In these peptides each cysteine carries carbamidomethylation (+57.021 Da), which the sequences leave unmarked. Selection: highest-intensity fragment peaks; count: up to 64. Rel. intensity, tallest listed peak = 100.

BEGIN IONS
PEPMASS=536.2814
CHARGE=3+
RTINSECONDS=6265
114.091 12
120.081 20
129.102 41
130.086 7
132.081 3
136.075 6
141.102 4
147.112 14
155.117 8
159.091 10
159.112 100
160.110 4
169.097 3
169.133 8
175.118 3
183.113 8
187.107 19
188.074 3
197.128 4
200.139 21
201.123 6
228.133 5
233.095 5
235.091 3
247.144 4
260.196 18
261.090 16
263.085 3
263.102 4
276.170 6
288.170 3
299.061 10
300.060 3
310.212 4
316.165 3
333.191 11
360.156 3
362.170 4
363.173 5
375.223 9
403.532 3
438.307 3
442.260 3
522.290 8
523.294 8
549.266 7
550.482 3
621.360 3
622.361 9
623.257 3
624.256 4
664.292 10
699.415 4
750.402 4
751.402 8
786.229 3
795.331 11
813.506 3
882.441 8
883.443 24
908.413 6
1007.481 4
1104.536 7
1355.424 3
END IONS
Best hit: NLFKPVLMDSEWK, near certain, 99%
PTMs: none; Mass error: -0.1 ppm; Share of listed intensity explained: 34%; Bonds covered: 9 of 12; From protein: Hexose-6-phosphate dehydrogenase/glucose 1-dehydrogenase (H6PD, A0A671WC99); Residues: 417-429; Species: Sparus aurata
Fragment ions: 129.10 = y1-H2O | 200.14 = a2 | 120.08 = imm. F | 147.11 = y1 | 795.33 = y6 | 333.19 = y2 | 664.29 = y5 | 159.09 = imm. W | 549.27 = y4 | 130.09 = y1-NH3 | 1104.54 = y9 | 908.41 = y7 | 228.13 = b2 | 310.21 = internal PVL | 699.42 = b6 | 1007.48 = y8 | 360.16 = internal LMD | 438.31 = internal KPVL | 316.17 = y2-NH3

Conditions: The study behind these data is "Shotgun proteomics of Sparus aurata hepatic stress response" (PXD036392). The biological material was derived from Sparus aurata. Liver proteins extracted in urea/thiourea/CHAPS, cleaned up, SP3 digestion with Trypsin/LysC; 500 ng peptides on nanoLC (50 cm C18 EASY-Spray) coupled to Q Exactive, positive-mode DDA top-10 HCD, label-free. The sample: material: liver; trial: overcrowding; time: 54 days. Digest: trypsin. The instrument was Q Exactive.